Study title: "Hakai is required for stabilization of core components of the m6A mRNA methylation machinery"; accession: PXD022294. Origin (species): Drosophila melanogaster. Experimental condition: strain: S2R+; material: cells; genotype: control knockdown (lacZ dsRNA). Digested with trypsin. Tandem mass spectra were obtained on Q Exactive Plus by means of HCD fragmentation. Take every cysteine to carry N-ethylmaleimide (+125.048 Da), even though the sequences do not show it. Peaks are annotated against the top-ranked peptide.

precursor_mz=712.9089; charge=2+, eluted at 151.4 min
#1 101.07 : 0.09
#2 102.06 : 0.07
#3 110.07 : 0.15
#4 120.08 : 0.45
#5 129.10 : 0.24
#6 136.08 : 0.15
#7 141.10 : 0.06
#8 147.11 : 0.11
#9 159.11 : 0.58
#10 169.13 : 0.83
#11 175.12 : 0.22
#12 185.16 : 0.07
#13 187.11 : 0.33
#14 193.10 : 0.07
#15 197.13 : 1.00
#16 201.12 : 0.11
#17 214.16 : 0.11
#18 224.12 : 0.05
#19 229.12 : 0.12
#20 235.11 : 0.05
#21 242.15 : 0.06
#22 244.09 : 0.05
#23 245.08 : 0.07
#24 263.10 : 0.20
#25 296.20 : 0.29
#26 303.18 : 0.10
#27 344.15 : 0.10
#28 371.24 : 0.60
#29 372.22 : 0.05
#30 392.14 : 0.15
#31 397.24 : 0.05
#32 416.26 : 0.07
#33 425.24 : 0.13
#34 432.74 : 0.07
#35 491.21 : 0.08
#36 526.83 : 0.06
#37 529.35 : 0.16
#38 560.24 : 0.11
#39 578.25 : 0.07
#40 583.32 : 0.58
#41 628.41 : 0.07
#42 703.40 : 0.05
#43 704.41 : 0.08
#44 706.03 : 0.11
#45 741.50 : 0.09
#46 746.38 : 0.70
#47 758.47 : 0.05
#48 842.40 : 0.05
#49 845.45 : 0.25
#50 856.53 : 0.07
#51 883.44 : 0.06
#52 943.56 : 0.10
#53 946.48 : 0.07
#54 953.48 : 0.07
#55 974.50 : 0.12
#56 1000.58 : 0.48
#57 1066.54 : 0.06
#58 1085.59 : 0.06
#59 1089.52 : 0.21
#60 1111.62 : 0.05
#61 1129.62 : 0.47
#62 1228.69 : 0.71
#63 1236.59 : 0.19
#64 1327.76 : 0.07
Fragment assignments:
b2 197.13
a2 169.13
y11 1228.69
y9 1000.58
y10 1129.62
b3 296.20
y1 175.12
y4 529.35
b4 425.24
int VE 229.12
int VE-CO 201.12
int LQ-CO 214.16
y8 943.56
y2 303.18
imm Q 101.07
y6 741.50
y7 856.53
imm E 102.06
y3 416.26
y5 628.41
y12 1327.76
int LQ 242.15
y10-H2O 1111.62
a4 397.24
Proposed sequence: PVVEGSDLVLLQR, probability 0.99
Monoisotopic mass: 1423.8035 Da
Error: -0.2 ppm
Intensity explained: 46%
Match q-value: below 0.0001
Source protein: Ribosome assembly protein 1 (CG10162, Q9VV61)
Protein positions: 2-14
Protein's organism: Drosophila melanogaster
Observed mass: 1423.803 Da
Likely also present: SVFDEVYPDPVR, charge 2, m/z 711.85; its peaks: b2 187.11, y3 371.24, b5 578.25, y5 583.32, y6 746.38, y7 845.45, y8 974.50, y9 1089.52, y10 1236.59